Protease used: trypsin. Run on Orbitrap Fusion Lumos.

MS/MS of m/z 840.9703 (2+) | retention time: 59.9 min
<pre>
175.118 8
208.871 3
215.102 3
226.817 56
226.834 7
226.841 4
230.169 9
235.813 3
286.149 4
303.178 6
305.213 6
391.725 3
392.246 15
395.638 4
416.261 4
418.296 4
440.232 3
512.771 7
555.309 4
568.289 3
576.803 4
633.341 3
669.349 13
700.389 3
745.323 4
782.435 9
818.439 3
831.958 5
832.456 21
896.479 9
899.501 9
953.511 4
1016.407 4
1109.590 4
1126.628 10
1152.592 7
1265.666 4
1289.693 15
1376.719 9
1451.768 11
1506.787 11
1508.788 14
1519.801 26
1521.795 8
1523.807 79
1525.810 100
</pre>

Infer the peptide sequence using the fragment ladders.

Precursor m/z = 840.9703, charge = 2+, neutral mass = 1679.926 Da.

y ladder, read from the C-terminal end, beginning with water plus a proton (19.018):
y1 175.118: +156.100 = R
y2 303.178: +128.060 = Q
y3 416.261: +113.083 = L/I
y? 899.501: +483.240 = a stretch of undetermined residues
y? 1126.628: +227.127 = tentatively A + R, or L/I + N, or Q + V, order unknown
y? 1289.693: +163.065 = Y
Step from the final y ion to the whole peptide (MH+): 391.24 = S with the terminal +304.21

b-ion ladder, read starting at the N-terminus, from a single proton (1.007):
b1 392.246: +391.239 = S with the terminal +304.21
b2 555.309: +163.063 = Y
b3 669.349: +114.040 = N
b4 782.435: +113.086 = L/I
b5 896.479: +114.044 = N
b7 1152.592: +256.113 = a gap consistent with Q + Q
b8 1265.666: +113.074 = L/I
Whole peptide (MH+, less water) minus the last b ion: 397.26 = a stretch of undetermined residues

From these steps alone: [TMTpro]-SYNLN<gap 256.113>LLQR. Any L could be I.

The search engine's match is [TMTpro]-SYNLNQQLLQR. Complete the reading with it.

256.113 Da is QQ, whose residues add up to 256.117.
The whole peptide comes to 1679.928 Da, against 1679.926 measured.

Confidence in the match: 99%
Labelled peaks: parent-NH3(2+) at 832.456; b1 at 392.246; y10 at 1289.693; b3 at 669.349; y9 at 1126.628; y7 at 899.501; b5 at 896.479; b4 at 782.435; y1 at 175.118; b7 at 1152.592; y2 at 303.178; whole tag at 305.213; parent-H2O(2+) at 831.958; b2 at 555.309; y2-NH3 at 286.149; b8 at 1265.666; y3 at 416.261